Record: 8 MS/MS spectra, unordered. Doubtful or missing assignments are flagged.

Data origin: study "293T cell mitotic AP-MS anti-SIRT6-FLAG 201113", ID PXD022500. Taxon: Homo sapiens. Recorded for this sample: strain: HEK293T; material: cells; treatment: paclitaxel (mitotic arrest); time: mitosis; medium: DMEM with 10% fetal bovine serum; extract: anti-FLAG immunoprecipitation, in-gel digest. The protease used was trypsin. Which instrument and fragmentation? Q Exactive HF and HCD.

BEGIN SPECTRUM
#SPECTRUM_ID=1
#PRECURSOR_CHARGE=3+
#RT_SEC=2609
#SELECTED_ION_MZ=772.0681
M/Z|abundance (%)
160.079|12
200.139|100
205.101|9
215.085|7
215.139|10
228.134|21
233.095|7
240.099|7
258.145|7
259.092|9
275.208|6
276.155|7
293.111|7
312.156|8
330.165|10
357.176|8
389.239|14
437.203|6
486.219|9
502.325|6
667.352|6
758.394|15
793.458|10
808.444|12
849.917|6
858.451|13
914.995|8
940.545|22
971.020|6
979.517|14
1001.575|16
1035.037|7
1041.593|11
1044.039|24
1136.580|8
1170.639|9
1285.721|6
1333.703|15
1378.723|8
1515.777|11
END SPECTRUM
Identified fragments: {"y2 +EK": 276.155, "y3 +L": 389.239, "y4 +I": 502.325, "y9": 1136.580, "y11 +NK": 1378.723, "y12 +H": 1515.777, "y12++": 758.394, "y14++ +TV": 858.451, "y15++ +I": 914.995, "y16++ +E": 979.517, "y17++ +E": 1044.039, "b2 +[+57.0215]-GL": 228.134, "b3 +E": 357.176, "b4 +E": 486.219, "y2-H2O": 258.145, "y17-H2O++": 1035.037, "a2": 200.139, "int(IT)": 215.139, "int(EE)": 259.092}
Peptide call: [+57.0215]-GLEEITVHNKDEVYQILEK
Confidence: likely

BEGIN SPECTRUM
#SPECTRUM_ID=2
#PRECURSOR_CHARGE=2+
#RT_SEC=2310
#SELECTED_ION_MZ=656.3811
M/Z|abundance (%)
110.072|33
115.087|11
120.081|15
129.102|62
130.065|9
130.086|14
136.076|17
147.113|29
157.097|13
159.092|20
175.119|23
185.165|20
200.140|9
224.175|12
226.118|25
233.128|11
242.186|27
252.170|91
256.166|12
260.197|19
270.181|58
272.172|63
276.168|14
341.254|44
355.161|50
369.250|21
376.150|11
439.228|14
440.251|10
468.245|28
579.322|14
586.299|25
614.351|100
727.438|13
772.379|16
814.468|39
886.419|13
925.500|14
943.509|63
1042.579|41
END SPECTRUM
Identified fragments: {"y1 +K": 147.113, "y2 +I": 260.197, "y5 +PQE": 614.351, "y6 +L": 727.438, "y7 +S": 814.468, "y8 +E": 943.509, "y9 +V": 1042.579, "b1 +[+27.9949]-K": 157.097, "b2 +L": 270.181, "b3 +V": 369.250, "y1-NH3": 130.086, "y8-H2O": 925.500, "b2-H2O": 252.170, "a1": 129.102, "a2": 242.186, "a3": 341.254, "int(PQ)": 226.118, "int(PQE)": 355.161, "int(LPQE)": 468.245}
Peptide call: [+27.9949]-KLVESLPQEIK
Confidence: likely
Alternative assignments: K[+27.9949]LVESLPQEIK [unlikely]
The site of the modification is ambiguous.

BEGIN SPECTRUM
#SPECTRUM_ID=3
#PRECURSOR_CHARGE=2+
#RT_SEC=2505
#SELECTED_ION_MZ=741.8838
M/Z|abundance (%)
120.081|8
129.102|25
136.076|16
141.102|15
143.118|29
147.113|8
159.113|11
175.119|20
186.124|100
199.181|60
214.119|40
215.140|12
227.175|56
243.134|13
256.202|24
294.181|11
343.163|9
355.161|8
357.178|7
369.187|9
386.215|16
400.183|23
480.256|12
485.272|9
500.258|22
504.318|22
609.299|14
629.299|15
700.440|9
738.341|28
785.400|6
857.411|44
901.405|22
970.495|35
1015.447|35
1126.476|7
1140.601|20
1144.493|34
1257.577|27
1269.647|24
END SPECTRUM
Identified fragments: {"y1 +R": 175.119, "y3 +PN": 386.215, "y4 +N": 500.258, "y5 +E": 629.299, "y7 +DI": 857.411, "y8 +I": 970.495, "y10 +GL": 1140.601, "y11 +E": 1269.647, "b2 +[+57.0215]-GV": 214.119, "b3 +E": 343.163, "b4 +G": 400.183, "y3-NH3": 369.187, "a2": 186.124, "int(LI-CO)": 199.181, "int(IE-CO)": 215.140, "int(LI)": 227.175, "int(IE)": 243.134, "int(IEN)": 357.178}
Peptide call: [+57.0215]-GVEGLIDIENPNR
Confidence: likely

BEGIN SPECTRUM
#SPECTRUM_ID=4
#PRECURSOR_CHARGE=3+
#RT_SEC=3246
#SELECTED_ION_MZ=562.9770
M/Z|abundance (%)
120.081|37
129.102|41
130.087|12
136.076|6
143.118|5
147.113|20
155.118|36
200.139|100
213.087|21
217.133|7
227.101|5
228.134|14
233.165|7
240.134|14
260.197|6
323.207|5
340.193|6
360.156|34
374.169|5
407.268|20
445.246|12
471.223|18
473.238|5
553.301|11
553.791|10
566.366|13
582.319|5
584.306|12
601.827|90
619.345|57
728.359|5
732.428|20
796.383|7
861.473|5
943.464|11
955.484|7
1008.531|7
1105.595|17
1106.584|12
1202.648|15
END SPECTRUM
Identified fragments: {"y1 +K": 147.113, "y2 +I": 260.197, "y3 +F": 407.268, "y5 +PD": 619.345, "y6 +L": 732.428, "y7 +E": 861.473, "y9 +PF": 1105.595, "y9++": 553.301, "y10 +P": 1202.648, "y10++": 601.827, "b2 +[+57.0215]-GI": 228.134, "b6++": 340.193, "b8 +FE": 955.484, "y1-H2O": 129.102, "y1-NH3": 130.087, "a2": 200.139, "int(PD)": 213.087, "int(KPP)": 323.207, "int(PDF)": 360.156, "int(PFE)": 374.169, "int(PPFE)": 471.223, "int(LPDF)": 473.238, "int(PPFEL)": 584.306, "imm(F)": 120.081}
Peptide call: [+57.0215]-GIEKPPFELPDFIK
Confidence: likely

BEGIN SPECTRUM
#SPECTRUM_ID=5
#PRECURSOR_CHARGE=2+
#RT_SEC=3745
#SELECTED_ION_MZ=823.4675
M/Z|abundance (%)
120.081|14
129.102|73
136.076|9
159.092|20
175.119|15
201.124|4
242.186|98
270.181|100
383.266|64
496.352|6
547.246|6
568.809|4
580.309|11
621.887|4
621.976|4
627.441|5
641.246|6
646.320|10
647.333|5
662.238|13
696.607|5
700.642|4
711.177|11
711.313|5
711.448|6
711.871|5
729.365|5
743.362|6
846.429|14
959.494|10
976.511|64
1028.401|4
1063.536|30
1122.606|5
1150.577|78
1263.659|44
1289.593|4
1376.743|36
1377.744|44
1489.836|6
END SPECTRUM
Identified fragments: {"y1 +R": 175.119, "y4 +ELY": 580.309, "y8": 976.511, "y9 +S": 1063.536, "y10 +S": 1150.577, "y11 +L": 1263.659, "y12 +L": 1376.743, "y13 +L": 1489.836, "b2 +[+57.0215]-VL": 270.181, "b3 +L": 383.266, "b4 +L": 496.352, "a1": 129.102, "a2": 242.186, "int(LS)": 201.124, "imm(Y)": 136.076, "y12 iso1": 1377.744}
Peptide call: [+57.0215]-VLLLSSPGLEELYR
Confidence: likely

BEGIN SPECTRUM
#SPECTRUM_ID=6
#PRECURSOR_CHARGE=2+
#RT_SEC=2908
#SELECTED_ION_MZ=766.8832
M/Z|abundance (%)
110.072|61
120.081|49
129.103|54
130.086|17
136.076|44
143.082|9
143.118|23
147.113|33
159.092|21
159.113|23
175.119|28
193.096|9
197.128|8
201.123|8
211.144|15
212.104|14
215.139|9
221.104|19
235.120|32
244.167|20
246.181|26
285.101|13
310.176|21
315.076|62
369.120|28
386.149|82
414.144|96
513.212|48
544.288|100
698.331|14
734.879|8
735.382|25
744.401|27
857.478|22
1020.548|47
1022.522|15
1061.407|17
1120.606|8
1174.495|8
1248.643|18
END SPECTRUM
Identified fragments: {"y1 +K": 147.113, "y2 +Y": 310.176, "y4 +PH": 544.288, "y6 +SI": 744.401, "y7 +I": 857.478, "y8 +Y": 1020.548, "b3 +C[+39.9949]GN": 315.076, "b4 +V": 414.144, "b5 +V": 513.212, "y1-H2O": 129.103, "y1-NH3": 130.086, "a4": 386.149, "int(IS)": 201.123, "int(IP)": 211.144, "int(PH)": 235.120, "imm(H)": 110.072, "imm(Y)": 136.076}
Peptide call: C[+39.9949]GNVVYISIPHYK
Confidence: likely

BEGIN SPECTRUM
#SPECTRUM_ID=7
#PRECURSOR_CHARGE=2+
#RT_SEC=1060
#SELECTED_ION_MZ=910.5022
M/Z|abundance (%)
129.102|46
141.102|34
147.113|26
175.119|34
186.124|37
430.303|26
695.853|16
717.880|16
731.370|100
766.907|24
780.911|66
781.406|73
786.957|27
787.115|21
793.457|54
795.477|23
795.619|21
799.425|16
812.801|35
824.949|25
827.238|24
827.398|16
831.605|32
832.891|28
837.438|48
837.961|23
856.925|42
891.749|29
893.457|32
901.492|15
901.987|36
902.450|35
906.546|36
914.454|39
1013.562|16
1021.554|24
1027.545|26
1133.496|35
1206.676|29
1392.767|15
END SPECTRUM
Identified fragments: {"y1 +K": 147.113, "y4 +AVL": 430.303, "y7 +PEH": 793.457, "y8 +L": 906.546, "y9 +D": 1021.554, "y11 +GK": 1206.676, "y12 +E[+57.0215]": 1392.767, "b7": 799.425, "b8 +D": 914.454, "b9 +L": 1027.545, "b12++ +PEH": 695.853, "b13++ +A": 731.370, "b14++ +V": 780.911, "b15++ +L": 837.438, "y1-H2O": 129.102, "b7-H2O": 781.406, "p-H2O++": 901.492, "p-NH3++": 901.987, "int(GK)": 186.124}
Peptide call: KAEVE[+57.0215]GKDLPEHAVLK
Confidence: possible
Alternative assignments: K[+57.0215]AEVEGKDLPEHAVLK [unlikely]; KAEVEGK[+57.0215]DLPEHAVLK [unlikely]
The site of the modification is ambiguous.

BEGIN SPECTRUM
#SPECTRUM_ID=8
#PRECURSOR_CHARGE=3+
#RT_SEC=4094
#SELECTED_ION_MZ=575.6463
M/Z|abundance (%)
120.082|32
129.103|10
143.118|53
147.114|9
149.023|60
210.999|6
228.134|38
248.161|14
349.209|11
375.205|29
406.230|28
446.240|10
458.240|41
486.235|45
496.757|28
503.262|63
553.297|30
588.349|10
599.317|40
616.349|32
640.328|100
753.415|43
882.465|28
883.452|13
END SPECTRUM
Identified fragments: {"y1 +K": 147.114, "y2 +T": 248.161, "y3 +T": 349.209, "y4 +G": 406.230, "y5 +F": 553.297, "y6 +S": 640.328, "y7 +I": 753.415, "y8 +E": 882.465, "b2 +[+57.0215]-LG": 228.134, "b3 +F": 375.205, "b4 +A": 446.240, "b5 +G": 503.262, "b6 +L": 616.349, "y1-H2O": 129.103, "y9-H2O++": 496.757, "a1": 143.118, "a6": 588.349, "imm(F)": 120.082}
Peptide call: [+57.0215]-LGFAGLVQEISFGTTK
Confidence: likely